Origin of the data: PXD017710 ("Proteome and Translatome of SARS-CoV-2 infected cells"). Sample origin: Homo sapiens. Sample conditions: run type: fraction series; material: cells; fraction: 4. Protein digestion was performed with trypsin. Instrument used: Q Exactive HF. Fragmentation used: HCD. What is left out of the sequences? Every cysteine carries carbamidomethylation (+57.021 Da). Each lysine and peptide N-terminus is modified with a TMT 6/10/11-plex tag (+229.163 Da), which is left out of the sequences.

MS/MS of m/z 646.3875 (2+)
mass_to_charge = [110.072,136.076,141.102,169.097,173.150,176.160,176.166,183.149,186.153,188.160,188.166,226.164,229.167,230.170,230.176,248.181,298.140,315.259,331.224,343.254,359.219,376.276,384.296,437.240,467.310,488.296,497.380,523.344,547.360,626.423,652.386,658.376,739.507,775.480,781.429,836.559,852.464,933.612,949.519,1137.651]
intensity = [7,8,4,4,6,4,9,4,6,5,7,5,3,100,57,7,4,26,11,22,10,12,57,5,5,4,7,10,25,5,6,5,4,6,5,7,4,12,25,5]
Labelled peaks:
- cleaved tag, 230.170
- internal PAE, 298.140
- a1, 315.259
- b1, 343.254
- y1, 376.276
- y2, 523.344
- y3, 652.386
- y4, 781.429
- y5, 852.464
- y6, 949.519
Shortlist:
#1 LPAEEFK | secure, 99%
PTMs: only the fixed ones | Formula: C55[13C]8H100N10[15N]2O16 | Monoisotopic mass: 1290.7589 Da | Precursor mass error: +1.2 ppm | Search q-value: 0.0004 | Protein match: Bifunctional polynucleotide phosphatase/kinase (PNKP, Q96T60) | Protein's organism: Homo sapiens | Precursor neutral mass: 1290.760 Da